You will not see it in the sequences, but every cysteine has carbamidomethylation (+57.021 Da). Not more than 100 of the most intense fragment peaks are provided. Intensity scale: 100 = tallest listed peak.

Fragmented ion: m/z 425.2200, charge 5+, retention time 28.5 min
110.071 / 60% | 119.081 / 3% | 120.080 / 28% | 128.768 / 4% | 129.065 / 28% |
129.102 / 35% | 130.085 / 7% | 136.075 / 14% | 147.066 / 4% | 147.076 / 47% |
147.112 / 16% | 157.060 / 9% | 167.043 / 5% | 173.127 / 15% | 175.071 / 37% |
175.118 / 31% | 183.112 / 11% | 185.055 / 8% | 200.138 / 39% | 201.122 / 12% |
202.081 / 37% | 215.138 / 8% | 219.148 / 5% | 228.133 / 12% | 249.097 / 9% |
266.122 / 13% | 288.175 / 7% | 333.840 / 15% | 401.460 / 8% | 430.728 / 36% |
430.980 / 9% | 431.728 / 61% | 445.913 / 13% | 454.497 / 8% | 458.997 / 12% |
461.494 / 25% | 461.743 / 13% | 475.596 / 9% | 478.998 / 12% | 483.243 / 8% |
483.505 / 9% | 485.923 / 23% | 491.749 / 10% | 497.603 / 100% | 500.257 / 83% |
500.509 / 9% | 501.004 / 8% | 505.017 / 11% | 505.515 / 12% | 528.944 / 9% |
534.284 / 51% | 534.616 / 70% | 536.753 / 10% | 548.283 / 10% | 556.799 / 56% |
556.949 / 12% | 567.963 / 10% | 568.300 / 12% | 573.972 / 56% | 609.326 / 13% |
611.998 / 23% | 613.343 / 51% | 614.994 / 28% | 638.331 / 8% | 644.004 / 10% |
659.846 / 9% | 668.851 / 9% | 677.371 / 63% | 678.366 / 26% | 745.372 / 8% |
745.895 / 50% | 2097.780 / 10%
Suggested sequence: SSN(deam)LTQHQLLHTGERPFR, probability 65%; alternatively SSNLTQ(deam)HQLLHTGERPFR, probability 30%
The fragments leave the site open.
Explained peaks (first sequence):
175.118 y1
288.175 y4++
431.728 y7++
500.257 y8++
333.840 y8+++
556.799 y9++
613.343 y10++
677.371 y11++
745.895 y12++
497.603 y12+++
573.972 y14+++
175.071 b2
491.749 y8-NH3++
548.283 y9-NH3++
668.851 y11-NH3++
157.060 b2-H2O
147.076 a2
215.138 int. LT
266.122 int. QH
110.071 immonium H
120.080 immonium F

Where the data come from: The sample originates from Homo sapiens. The spectra were recorded with HCD fragmentation.